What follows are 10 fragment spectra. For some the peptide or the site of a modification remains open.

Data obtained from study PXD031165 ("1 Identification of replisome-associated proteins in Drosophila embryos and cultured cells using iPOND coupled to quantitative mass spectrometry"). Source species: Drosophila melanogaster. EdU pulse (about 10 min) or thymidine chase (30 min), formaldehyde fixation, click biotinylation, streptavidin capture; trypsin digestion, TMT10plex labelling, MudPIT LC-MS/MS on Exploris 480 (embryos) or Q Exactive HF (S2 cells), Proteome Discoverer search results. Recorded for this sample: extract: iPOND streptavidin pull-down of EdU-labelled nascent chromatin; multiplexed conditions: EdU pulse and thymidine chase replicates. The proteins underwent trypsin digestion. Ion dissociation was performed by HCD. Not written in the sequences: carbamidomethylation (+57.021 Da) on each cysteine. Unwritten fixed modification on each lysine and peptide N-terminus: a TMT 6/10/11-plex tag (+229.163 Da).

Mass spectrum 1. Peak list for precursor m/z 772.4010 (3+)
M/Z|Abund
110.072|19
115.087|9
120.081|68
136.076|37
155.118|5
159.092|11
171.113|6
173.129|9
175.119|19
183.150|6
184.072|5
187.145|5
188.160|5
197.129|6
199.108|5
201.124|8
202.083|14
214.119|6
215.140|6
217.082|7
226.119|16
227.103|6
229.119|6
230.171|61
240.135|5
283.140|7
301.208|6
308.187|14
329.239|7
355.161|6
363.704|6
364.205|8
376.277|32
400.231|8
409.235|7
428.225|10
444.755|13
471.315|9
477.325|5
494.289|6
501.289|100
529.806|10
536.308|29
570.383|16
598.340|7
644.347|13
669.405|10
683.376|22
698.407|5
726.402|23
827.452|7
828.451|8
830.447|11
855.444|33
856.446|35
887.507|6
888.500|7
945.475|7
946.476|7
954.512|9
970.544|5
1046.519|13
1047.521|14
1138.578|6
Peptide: VGDPQEVNSITDFFCK isolated at M+1 - 90%
Share of listed intensity explained: 66%
Assigned peaks: 376.277 is y(1), 536.308 is y(2), 683.376 is y(3), 830.447 is y(4), 945.475 is y(5), 1046.519 is y(6), 329.239 is b(1), 501.289 is b(3), 598.340 is b(4), 726.402 is b(5), 855.444 is b(6), 954.512 is b(7), 698.407 is a(5), 827.452 is a(6), 173.129 is internal SI-CO, 184.072 is internal NS-H2O, 187.145 is internal IT-CO, 197.129 is internal IT-H2O, 201.124 is internal SI, 202.083 is internal NS, 214.119 is internal VN, 215.140 is internal IT, 217.082 is internal TD, 226.119 is internal PQ, 229.119 is internal EV, 355.161 is internal PQE, 120.081 is imm F, 230.171 is cleaved tag, 828.451 is a(6) 13C, 856.446 is b(6) 13C, 946.476 is y(5) 13C, 1047.521 is y(6) 13C

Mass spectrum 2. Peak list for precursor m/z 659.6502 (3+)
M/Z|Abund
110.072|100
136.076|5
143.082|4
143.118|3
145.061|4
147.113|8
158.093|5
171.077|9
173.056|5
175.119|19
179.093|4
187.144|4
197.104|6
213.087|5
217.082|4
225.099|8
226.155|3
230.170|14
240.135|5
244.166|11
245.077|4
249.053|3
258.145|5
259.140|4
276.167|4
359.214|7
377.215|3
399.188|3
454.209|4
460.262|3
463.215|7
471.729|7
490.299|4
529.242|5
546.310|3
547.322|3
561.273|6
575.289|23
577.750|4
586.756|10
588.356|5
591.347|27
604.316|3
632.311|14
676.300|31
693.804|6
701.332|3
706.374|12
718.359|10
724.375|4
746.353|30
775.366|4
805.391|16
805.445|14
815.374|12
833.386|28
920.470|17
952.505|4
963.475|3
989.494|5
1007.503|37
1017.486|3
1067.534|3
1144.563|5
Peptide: ETDGNSHSDVDTLTTR - 99%
Share of listed intensity explained: 74%
Assigned peaks: 175.119 is y(1), 276.167 is y(2), 377.215 is y(3), 490.299 is y(4), 591.347 is y(5), 706.374 is y(6), 805.445 is y(7), 920.470 is y(8), 1007.503 is y(9), 1144.563 is y(10), 359.214 is b(1), 460.262 is b(2), 575.289 is b(3), 632.311 is b(4), 746.353 is b(5), 833.386 is b(6), 529.242 is b(8)^2, 586.756 is b(9)^2, 693.804 is b(11)^2, 158.093 is y(1)-NH3, 259.140 is y(2)-NH3, 989.494 is y(9)-H2O, 815.374 is b(6)-H2O, 577.750 is b(9)-H2O^2, 604.316 is a(4), 718.359 is a(5), 805.391 is a(6), 145.061 is internal DG-CO, 173.056 is internal DG, 197.104 is internal SH-CO, 217.082 is internal TD, 225.099 is internal SH, 110.072 is imm H, 230.170 is cleaved tag

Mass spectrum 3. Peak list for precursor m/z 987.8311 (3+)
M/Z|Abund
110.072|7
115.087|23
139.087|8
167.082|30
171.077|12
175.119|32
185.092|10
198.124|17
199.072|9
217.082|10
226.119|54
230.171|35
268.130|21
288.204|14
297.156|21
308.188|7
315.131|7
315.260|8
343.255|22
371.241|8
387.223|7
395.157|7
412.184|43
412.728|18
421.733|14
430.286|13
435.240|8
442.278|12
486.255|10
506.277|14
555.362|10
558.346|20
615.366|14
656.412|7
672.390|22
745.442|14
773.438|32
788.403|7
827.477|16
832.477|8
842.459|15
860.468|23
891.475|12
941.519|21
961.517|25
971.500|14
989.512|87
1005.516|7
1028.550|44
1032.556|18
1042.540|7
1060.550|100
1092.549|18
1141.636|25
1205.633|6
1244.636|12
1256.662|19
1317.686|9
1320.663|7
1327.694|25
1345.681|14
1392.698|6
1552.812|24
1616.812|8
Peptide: LSQGGTSEAPSTPQADLSNGNTLAM[+15.9949]IR - 99%
Share of listed intensity explained: 88%
Assigned peaks: 175.119 is y(1), 288.204 is y(2), 435.240 is y(3), 506.277 is y(4), 891.475 is y(8), 1005.516 is y(9), 1092.549 is y(10), 1205.633 is y(11), 1320.663 is y(12), 1616.812 is y(15), 343.255 is b(1), 430.286 is b(2), 558.346 is b(3), 615.366 is b(4), 672.390 is b(5), 773.438 is b(6), 860.468 is b(7), 989.512 is b(8), 1060.550 is b(9), 1244.636 is b(11), 1345.681 is b(12), 371.241 is y(3)-CH4SO, 442.278 is y(4)-CH4SO, 555.362 is y(5)-CH4SO, 656.412 is y(6)-CH4SO, 827.477 is y(8)-CH4SO, 941.519 is y(9)-CH4SO, 1028.550 is y(10)-CH4SO, 1141.636 is y(11)-CH4SO, 1256.662 is y(12)-CH4SO, 1327.694 is y(13)-CH4SO, 1552.812 is y(15)-CH4SO, 842.459 is b(7)-H2O, 971.500 is b(8)-H2O, 1042.540 is b(9)-H2O, 315.260 is a(1), 745.442 is a(6), 832.477 is a(7), 961.517 is a(8), 1032.556 is a(9), 1317.686 is a(12), 167.082 is internal PS-H2O, 185.092 is internal PS, 198.124 is internal PQ-CO, 199.072 is internal SE-H2O, 217.082 is internal SE, 226.119 is internal PQ, 297.156 is internal PQA, 315.131 is internal QAD, 412.184 is internal PQAD, 230.171 is cleaved tag

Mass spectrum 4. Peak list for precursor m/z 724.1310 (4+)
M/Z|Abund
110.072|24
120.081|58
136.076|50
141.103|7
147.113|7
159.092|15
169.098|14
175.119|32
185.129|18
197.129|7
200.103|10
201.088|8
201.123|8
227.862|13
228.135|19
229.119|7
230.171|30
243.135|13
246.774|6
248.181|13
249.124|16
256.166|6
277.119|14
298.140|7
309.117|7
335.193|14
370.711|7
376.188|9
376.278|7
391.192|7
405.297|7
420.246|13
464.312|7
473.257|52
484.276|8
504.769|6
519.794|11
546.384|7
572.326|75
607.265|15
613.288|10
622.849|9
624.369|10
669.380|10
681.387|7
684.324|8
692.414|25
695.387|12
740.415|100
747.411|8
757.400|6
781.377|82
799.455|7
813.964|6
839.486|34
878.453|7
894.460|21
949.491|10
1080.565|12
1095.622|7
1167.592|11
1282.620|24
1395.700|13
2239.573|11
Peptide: QDVPAVQAALEFLDSSVLPAHWDR - 99%
Share of listed intensity explained: 71%
Assigned peaks: 175.119 is y(1), 613.288 is y(4), 684.324 is y(5), 781.377 is y(6), 391.192 is y(6)^2, 894.460 is y(7), 1080.565 is y(9), 1167.592 is y(10), 1282.620 is y(11), 1395.700 is y(12), 473.257 is b(2), 572.326 is b(3), 669.380 is b(4), 740.415 is b(5), 839.486 is b(6), 298.140 is y(4)-H2O^2, 141.103 is internal PA-CO, 169.098 is internal PA, 185.129 is internal AL, 197.129 is internal VP, 200.103 is internal QA, 201.123 is internal LD-CO, 228.135 is internal VQ, 229.119 is internal LD, 243.135 is internal LE, 249.124 is internal EF-CO, 256.166 is internal AAL, 277.119 is internal EF, 376.188 is internal FLD, 607.265 is internal PAHWD, 110.072 is imm H, 120.081 is imm F, 159.092 is imm W, 230.171 is cleaved tag

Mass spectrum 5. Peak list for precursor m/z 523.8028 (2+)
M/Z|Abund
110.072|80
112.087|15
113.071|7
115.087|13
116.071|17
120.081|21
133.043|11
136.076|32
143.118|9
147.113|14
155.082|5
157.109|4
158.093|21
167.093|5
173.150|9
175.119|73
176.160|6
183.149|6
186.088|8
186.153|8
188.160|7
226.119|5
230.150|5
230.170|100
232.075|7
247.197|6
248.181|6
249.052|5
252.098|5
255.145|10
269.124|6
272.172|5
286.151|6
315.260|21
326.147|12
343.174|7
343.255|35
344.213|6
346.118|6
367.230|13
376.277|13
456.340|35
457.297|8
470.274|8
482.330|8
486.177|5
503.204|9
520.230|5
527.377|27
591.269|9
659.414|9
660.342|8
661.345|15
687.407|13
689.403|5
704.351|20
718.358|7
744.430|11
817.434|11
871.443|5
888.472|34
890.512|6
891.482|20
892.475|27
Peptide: LLACGQR - 99%
Share of listed intensity explained: 46%
Assigned peaks: 175.119 is y(1), 520.230 is y(4), 591.269 is y(5), 704.351 is y(6), 343.255 is b(1), 456.340 is b(2), 527.377 is b(3), 687.407 is b(4), 744.430 is b(5), 157.109 is y(1)-H2O, 158.093 is y(1)-NH3, 286.151 is y(2)-NH3, 343.174 is y(3)-NH3, 503.204 is y(4)-NH3, 315.260 is a(1), 659.414 is a(4), 346.118 is internal CGQ, 112.087 is imm R-NH3, 133.043 is imm C(cam), 230.170 is cleaved tag

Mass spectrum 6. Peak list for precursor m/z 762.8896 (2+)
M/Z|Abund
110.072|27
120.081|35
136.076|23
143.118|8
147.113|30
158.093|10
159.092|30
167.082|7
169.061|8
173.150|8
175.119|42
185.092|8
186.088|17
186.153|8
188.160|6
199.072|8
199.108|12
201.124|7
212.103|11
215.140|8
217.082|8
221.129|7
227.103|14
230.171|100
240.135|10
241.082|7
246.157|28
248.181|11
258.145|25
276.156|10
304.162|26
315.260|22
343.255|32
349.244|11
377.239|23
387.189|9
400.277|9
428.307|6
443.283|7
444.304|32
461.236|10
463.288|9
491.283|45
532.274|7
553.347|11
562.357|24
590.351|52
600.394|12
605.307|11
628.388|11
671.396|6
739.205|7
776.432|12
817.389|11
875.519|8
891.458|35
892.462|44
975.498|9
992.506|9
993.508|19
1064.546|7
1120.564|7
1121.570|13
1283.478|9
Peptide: FALSTDELDER - 90%
Share of listed intensity explained: 26%
Assigned peaks: 175.119 is y(1), 304.162 is y(2), 532.274 is y(4), 377.239 is b(1), 993.508 is b(7), 158.093 is y(1)-NH3, 975.498 is b(7)-H2O, 349.244 is a(1), 120.081 is imm F, 230.171 is cleaved tag

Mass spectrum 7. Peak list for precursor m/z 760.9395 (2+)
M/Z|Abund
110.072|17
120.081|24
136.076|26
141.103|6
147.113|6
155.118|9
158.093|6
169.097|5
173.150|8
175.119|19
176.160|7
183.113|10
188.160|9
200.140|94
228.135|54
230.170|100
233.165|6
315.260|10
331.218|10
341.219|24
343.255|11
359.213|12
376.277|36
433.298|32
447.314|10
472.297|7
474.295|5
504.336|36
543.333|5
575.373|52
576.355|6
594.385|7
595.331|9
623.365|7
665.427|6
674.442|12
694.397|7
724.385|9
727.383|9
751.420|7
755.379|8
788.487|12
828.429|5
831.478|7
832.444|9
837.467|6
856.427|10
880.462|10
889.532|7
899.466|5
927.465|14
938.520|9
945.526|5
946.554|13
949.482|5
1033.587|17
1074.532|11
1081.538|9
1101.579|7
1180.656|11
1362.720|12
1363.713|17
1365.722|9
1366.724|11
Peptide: LMTEQLAEK - 80%; else LEAFPTGEAK - 10%; else LTMEQIAEK - 5%
Assigned peaks for the first candidate: 376.277 is y(1), 576.355 is y(3), 946.554 is y(6), 343.255 is b(1), 474.295 is b(2), 832.444 is b(5), 945.526 is b(6), 315.260 is a(1), 230.170 is cleaved tag

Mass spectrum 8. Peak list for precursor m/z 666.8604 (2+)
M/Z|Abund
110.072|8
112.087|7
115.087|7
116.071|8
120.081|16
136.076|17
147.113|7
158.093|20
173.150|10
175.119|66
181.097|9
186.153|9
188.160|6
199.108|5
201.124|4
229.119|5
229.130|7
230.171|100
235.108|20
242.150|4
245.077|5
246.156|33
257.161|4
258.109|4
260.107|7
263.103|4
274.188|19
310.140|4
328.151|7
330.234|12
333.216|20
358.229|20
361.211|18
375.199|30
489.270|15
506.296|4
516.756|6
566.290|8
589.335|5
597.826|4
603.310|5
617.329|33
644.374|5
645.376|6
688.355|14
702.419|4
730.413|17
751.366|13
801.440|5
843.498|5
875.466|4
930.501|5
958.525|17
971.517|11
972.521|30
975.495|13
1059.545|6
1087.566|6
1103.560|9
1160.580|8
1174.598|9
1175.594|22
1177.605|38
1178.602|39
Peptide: QMQILDEAR - 99%
Share of listed intensity explained: 47%
Assigned peaks: 175.119 is y(1), 246.156 is y(2), 375.199 is y(3), 603.310 is y(5), 975.495 is y(8), 358.229 is b(1), 489.270 is b(2), 617.329 is b(3), 730.413 is b(4), 843.498 is b(5), 958.525 is b(6), 1087.566 is b(7), 158.093 is y(1)-NH3, 229.130 is y(2)-NH3, 330.234 is a(1), 589.335 is a(3), 702.419 is a(4), 112.087 is imm R-NH3, 230.171 is cleaved tag

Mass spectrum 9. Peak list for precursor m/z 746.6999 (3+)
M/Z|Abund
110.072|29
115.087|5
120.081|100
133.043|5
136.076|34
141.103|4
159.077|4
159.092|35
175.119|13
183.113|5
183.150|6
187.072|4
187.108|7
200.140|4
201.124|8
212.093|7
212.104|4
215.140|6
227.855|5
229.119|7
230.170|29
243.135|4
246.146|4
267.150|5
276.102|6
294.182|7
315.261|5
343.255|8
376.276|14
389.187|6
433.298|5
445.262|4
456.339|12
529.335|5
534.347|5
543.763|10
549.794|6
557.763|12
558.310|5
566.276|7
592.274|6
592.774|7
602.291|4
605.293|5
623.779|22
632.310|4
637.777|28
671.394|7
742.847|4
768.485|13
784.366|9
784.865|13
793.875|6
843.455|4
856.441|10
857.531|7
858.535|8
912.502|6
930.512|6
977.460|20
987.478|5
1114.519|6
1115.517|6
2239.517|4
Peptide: SQCLGSDHCPITIFFNI - 90%
Share of listed intensity explained: 42%
Assigned peaks: 246.146 is y(2), 445.262 is b(2), 605.293 is b(3), 977.460 is b(7), 1114.519 is b(8), 557.763 is b(8)^2, 637.777 is b(9)^2, 742.847 is b(11)^2, 229.119 is y(2)-NH3, 784.366 is b(12)-H2O^2, 784.865 is b(12)-NH3^2, 110.072 is imm H, 120.081 is imm F, 133.043 is imm C(cam), 230.170 is cleaved tag, 1115.517 is b(8) 13C

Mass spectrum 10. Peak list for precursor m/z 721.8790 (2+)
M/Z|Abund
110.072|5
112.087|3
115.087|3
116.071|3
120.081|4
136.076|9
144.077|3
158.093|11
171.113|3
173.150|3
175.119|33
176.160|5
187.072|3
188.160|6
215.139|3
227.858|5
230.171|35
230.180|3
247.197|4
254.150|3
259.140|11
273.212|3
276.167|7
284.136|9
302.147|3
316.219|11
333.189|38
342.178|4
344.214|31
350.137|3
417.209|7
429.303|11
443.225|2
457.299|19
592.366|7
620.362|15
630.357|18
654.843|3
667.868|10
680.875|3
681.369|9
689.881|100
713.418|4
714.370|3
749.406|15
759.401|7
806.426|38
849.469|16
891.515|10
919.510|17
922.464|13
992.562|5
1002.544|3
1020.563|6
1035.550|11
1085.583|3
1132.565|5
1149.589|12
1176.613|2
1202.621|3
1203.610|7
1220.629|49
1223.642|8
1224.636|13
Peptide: NLYEGLTM[+15.9949]TR - 99%
Share of listed intensity explained: 64%
Assigned peaks: 175.119 is y(1), 276.167 is y(2), 344.214 is b(1), 457.299 is b(2), 620.362 is b(3), 749.406 is b(4), 806.426 is b(5), 919.510 is b(6), 1020.563 is b(7), 158.093 is y(1)-NH3, 259.140 is y(2)-NH3, 630.357 is y(6)-CH4SO, 759.401 is y(7)-CH4SO, 922.464 is y(8)-CH4SO, 1035.550 is y(9)-CH4SO, 1002.544 is b(7)-H2O, 1149.589 is b(8)-H2O, 316.219 is a(1), 429.303 is a(2), 592.366 is a(3), 891.515 is a(6), 992.562 is a(7), 689.881 is precursor-CH4SO^2, 350.137 is internal YEG, 112.087 is imm R-NH3, 136.076 is imm Y, 230.171 is cleaved tag